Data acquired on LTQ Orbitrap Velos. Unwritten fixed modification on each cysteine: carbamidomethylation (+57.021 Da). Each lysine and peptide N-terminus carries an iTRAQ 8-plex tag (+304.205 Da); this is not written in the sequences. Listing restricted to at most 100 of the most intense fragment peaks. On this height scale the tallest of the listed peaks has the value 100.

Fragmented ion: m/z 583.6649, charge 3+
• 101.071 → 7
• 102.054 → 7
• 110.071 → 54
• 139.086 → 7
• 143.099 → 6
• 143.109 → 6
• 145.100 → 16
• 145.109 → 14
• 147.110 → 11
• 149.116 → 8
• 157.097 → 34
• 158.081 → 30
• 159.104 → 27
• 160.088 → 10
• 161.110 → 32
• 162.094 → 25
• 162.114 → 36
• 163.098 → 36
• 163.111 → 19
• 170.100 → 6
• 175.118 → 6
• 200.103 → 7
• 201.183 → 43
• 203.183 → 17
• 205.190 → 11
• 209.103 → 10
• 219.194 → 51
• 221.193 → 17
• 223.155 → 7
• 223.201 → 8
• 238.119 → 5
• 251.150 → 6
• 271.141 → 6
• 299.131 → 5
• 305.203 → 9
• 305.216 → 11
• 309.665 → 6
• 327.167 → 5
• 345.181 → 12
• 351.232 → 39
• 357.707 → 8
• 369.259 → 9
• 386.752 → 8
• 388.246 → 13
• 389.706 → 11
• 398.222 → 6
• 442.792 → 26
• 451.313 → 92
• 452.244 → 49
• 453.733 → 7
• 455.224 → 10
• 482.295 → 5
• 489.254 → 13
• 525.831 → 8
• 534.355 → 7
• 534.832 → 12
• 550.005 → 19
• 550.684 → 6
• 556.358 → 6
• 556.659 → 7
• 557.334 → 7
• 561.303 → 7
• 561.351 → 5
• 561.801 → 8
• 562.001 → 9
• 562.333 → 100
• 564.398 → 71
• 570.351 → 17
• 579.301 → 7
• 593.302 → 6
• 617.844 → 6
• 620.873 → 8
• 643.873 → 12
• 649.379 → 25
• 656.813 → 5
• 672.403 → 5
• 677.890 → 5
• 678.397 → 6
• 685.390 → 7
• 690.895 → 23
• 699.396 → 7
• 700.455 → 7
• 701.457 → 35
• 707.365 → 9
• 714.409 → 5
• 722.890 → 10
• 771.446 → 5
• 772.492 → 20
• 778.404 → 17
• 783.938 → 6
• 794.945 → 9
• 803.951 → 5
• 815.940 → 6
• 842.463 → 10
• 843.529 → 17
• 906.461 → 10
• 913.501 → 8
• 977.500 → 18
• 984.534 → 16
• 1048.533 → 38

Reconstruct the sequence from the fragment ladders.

Taking the precursor at m/z 583.6649 with its charge of 3+, we get a neutral mass of 1747.973 Da.

The y-ion series, read from the C-terminus, with a start of 19.018 (water plus a proton):
y1 451.313: +432.295 = K(+304.21)
y2 564.398: +113.085 = L/I
y3 701.457: +137.059 = H
y4 772.492: +71.035 = A
y5 843.529: +71.037 = A
What remains between the final y ion and the whole peptide (MH+)? 905.45 = a stretch of undetermined residues

The b ions, taken from the N-terminus, build up from a proton (1.007):
b1 452.244: +451.237 = M(+15.99) with the terminal +304.21
b 707.365: +255.121 = a stretch of undetermined residues
b 778.404: +71.039 = A
b 906.461: +128.057 = Q
b 977.500: +71.039 = A
b 1048.533: +71.033 = A
MH+ - H2O - last b ion: 682.44 = a stretch of undetermined residues

Sequence with mass gaps: M(+15.99)<gap 255.121>AQAAHLK. Leu and Ile weigh the same, so both are written L.

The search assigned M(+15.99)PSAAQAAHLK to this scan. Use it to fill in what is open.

255.121 = PSA (calculated 255.122)
The peptide's calculated mass is 1747.986 Da.

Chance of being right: 99%
Fragment annotation: y1 at 451.313 | y2 at 564.398 | y3 at 701.457 | y3++ at 351.232 | y4 at 772.492 | y4++ at 386.752 | y5 at 843.529 | y8++ at 557.334 | y10++ at 649.379 | b1 at 452.244 | b4 at 707.365 | b5 at 778.404 | b6 at 906.461 | b7 at 977.500 | b8 at 1048.533 | b9++ at 593.302 | b5-CH4SO at 714.409 | b6-CH4SO at 842.463 | b7-CH4SO at 913.501 | b8-CH4SO at 984.534 | prec-CH4SO+++ at 562.333 | AAQ internal at 271.141 | PSAA internal at 327.167 | PSAAQ internal at 455.224 | immonium Q at 101.071 | immonium H at 110.071 | tag ion at 305.216